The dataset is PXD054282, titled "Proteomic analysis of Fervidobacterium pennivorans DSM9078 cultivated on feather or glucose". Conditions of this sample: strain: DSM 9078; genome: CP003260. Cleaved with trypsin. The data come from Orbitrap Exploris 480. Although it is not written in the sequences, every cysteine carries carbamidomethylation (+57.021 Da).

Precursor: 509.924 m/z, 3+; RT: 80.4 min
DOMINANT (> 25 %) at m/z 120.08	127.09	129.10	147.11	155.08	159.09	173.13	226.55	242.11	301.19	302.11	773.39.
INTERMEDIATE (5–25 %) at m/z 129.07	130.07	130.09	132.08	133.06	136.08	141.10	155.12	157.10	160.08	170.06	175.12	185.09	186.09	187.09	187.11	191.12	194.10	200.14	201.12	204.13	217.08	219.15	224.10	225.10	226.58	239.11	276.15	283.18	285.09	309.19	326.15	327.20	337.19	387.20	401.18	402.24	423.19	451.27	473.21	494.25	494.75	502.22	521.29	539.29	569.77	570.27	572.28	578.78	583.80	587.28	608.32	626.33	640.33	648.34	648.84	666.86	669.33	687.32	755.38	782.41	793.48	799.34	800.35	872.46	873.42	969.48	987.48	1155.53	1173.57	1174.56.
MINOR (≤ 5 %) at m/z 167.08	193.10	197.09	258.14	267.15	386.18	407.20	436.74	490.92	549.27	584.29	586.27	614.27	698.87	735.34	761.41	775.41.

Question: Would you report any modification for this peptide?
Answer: No, none to report.

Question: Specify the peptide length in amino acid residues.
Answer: Residues: 14.

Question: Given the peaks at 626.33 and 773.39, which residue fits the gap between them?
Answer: The spacing of 147.06 matches phenylalanine (F), whose residue mass is 147.07.

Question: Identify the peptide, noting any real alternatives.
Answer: GPSIWDVFSHTPGK (very high, 99%)

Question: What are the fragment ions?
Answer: 127.09 a2, 120.08 Imm-F, 159.09 Imm-W, 173.13 internal-SI-CO, 155.08 b2, 301.19 y3, 129.10 y1-H2O, 242.11 b3, 302.11 internal-WD, 773.39 y7, 147.11 y1, 224.10 b3-H2O, 987.48 y9, 872.46 y8, 587.28 y10²⁺, 578.78 y10-NH3²⁺, 402.24 y4, 1173.57 y10, 626.33 y6, 130.09 y1-NH3, 473.21 internal-FSHT, 201.12 internal-SI, 204.13 y2, 755.38 b7, 187.11 y2-NH3, 337.19 b4-H2O, 185.09 internal-PS, 969.48 y9-H2O, 157.10 internal-PS-CO, 521.29 y5-H2O, 326.15 internal-SHT, 239.11 internal-HT, 494.75 y9²⁺+i, 539.29 y5, 401.18 internal-WDV, 283.18 y3-H2O, 494.25 y9²⁺, 225.10 internal-SH, 387.20 y7²⁺, 608.32 y6-H2O, 167.08 internal-PS-H2O, 436.74 y8²⁺, 490.92 y13³⁺